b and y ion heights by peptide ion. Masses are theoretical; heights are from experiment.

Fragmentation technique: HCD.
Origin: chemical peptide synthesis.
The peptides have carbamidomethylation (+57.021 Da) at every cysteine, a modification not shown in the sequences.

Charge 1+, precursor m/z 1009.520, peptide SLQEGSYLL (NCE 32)
(878.425 : 7) [b8]
(809.404 : 2) [y7]
(765.341 : 20) [b7]
(681.345 : 3) [y6]
(602.278 : 36) [b6]
(515.246 : 27) [b5]
(458.225 : 51) [b4]
(408.249 : 4) [y3]
(329.182 : 100) [b3]
(245.186 : 30) [y2]
(201.123 : 79) [b2]

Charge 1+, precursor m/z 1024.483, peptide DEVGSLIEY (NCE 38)
(714.367 : 1) [b7]
(601.283 : 1) [b6]
(488.199 : 7) [b5]
(401.167 : 12) [b4]
(344.145 : 25) [b3]
(311.124 : 1) [y2]
(245.077 : 100) [b2]
(182.081 : 5) [y1]

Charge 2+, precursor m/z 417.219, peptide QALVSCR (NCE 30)
(705.371 : 12) [y6]
(634.334 : 70) [y5]
(521.250 : 65) [y4]
(422.182 : 100) [y3]
(335.150 : 7) [y2]
(313.187 : 8) [b3]
(261.129 : 3) [y4++]
(200.103 : 9) [b2]
(175.119 : 35) [y1]

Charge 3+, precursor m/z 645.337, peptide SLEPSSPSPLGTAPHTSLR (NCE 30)
(1420.754 : 1) [y14]
(1333.722 : 10) [y13]
(1236.670 : 6) [y12]
(1149.637 : 28) [y11]
(1052.585 : 7) [y10]
(939.501 : 36) [y9]
(882.479 : 11) [y8]
(867.444 : 4) [y17++]
(802.923 : 68) [y16++]
(781.432 : 19) [y7]
(780.389 : 1) [b16++]
(754.397 : 12) [y15++]
(710.881 : 31) [y14++]
(710.394 : 59) [y6]
(667.365 : 72) [y13++]
(618.838 : 21) [y12++]
(613.342 : 5) [y5]
(601.283 : 3) [b6]
(575.322 : 100) [y11++]
(526.796 : 5) [y10++]
(514.251 : 1) [b5]
(476.283 : 8) [y4]
(470.254 : 11) [y9++]
(441.743 : 2) [y8++]
(427.219 : 1) [b4]
(391.219 : 3) [y7++]
(375.235 : 7) [y3]
(355.701 : 15) [y6++]
(330.166 : 17) [b3]
(307.174 : 2) [y5++]
(288.203 : 1) [y2]
(201.123 : 77) [b2]
(175.119 : 6) [y1]

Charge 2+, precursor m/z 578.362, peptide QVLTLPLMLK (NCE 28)
(928.590 : 100) [y8]
(815.506 : 60) [y7]
(714.458 : 44) [y6]
(601.374 : 79) [y5]
(341.218 : 9) [b3]
(260.197 : 15) [y2]
(228.134 : 31) [b2]
(147.113 : 22) [y1]

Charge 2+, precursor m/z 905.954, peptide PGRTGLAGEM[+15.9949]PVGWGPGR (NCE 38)
(986.472 : 18) [b10]
(839.437 : 82) [b9]
(825.437 : 91) [y8]
(710.394 : 28) [b8]
(653.373 : 18) [b7]
(629.315 : 47) [y6]
(582.336 : 20) [b6]
(572.294 : 22) [y5]
(412.230 : 20) [b4]
(386.215 : 69) [y4]
(329.193 : 50) [y3]
(311.183 : 59) [b3]
(175.119 : 100) [y1]
(155.081 : 61) [b2]

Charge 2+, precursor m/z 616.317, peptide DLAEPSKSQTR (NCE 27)
(1003.517 : 14) [y9]
(932.480 : 13) [y8]
(803.437 : 100) [y7]
(558.804 : 16) [y10++]
(502.262 : 29) [y9++]
(402.222 : 35) [y7++]
(300.155 : 27) [b3]
(229.118 : 27) [b2]
(175.119 : 58) [y1]

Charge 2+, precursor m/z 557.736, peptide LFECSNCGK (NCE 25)
(1001.382 : 20) [y8]
(968.360 : 1) [b8]
(911.339 : 1) [b7]
(854.313 : 100) [y7]
(751.308 : 1) [b6]
(725.271 : 41) [y6]
(565.240 : 18) [y5]
(501.194 : 27) [y8++]
(478.208 : 6) [y4]
(427.660 : 9) [y7++]
(390.202 : 8) [b3]
(364.165 : 5) [y3]
(363.139 : 2) [y6++]
(261.160 : 44) [b2]
(204.134 : 4) [y2]
(147.113 : 1) [y1]

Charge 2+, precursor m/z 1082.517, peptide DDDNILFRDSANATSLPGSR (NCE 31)
(1748.809 : 4) [b16]
(1447.645 : 2) [b13]
(1376.608 : 2) [b12]
(1175.565 : 7) [y12]
(1104.496 : 18) [b9]
(1060.538 : 34) [y11]
(1025.003 : 52) [y19++]
(989.469 : 4) [b8]
(973.506 : 4) [y10]
(967.490 : 76) [y18++]
(909.977 : 100) [y17++]
(902.469 : 2) [y9]
(852.955 : 5) [y16++]
(796.413 : 4) [y15++]
(788.426 : 4) [y8]
(739.871 : 2) [y14++]
(724.326 : 1) [b13++]
(717.389 : 4) [y7]
(686.299 : 2) [b6]
(666.337 : 1) [y13++]
(616.341 : 3) [y6]
(573.215 : 7) [b5]
(529.309 : 4) [y5]
(460.131 : 9) [b4]
(416.225 : 25) [y4]
(346.088 : 1) [b3]
(231.061 : 1) [b2]
(175.119 : 9) [y1]

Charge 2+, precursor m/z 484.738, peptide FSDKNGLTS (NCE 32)
(821.400 : 71) [y8]
(762.378 : 61) [b7]
(734.368 : 72) [y7]
(649.294 : 47) [b6]
(619.341 : 11) [y6]
(592.273 : 14) [b5]
(432.217 : 19) [b8++]
(367.688 : 77) [y7++]
(235.108 : 29) [b2]
(207.098 : 100) [y2]
(106.050 : 95) [y1]

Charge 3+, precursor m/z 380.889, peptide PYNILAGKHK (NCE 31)
(766.493 : 4) [y7]
(653.409 : 16) [y6]
(540.325 : 50) [y5]
(522.303 : 13) [y9++]
(488.250 : 39) [b4]
(469.288 : 18) [y4]
(375.166 : 100) [b3]
(284.172 : 32) [y2]
(261.123 : 18) [b2]
(235.148 : 3) [y4++]
(147.113 : 18) [y1]

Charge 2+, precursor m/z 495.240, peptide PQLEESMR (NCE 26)
(892.419 : 29) [y7]
(764.361 : 100) [y6]
(684.320 : 1) [b6]
(651.277 : 31) [y5]
(597.288 : 1) [b5]
(522.234 : 13) [y4]
(468.245 : 3) [b4]
(446.713 : 4) [y7++]
(393.191 : 9) [y3]
(339.203 : 11) [b3]
(306.159 : 2) [y2]
(226.119 : 54) [b2]
(175.119 : 4) [y1]

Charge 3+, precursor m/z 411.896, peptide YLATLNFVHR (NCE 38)
(957.526 : 5) [y8]
(886.489 : 13) [y7]
(785.442 : 38) [y6]
(672.358 : 100) [y5]
(558.315 : 62) [y4]
(449.239 : 2) [b4]
(411.246 : 58) [y3]
(393.224 : 3) [y6++]
(348.192 : 3) [b3]
(336.682 : 4) [y5++]
(312.178 : 58) [y2]
(279.661 : 3) [y4++]
(277.155 : 18) [b2]
(206.127 : 1) [y3++]
(175.119 : 89) [y1]
(156.593 : 3) [y2++]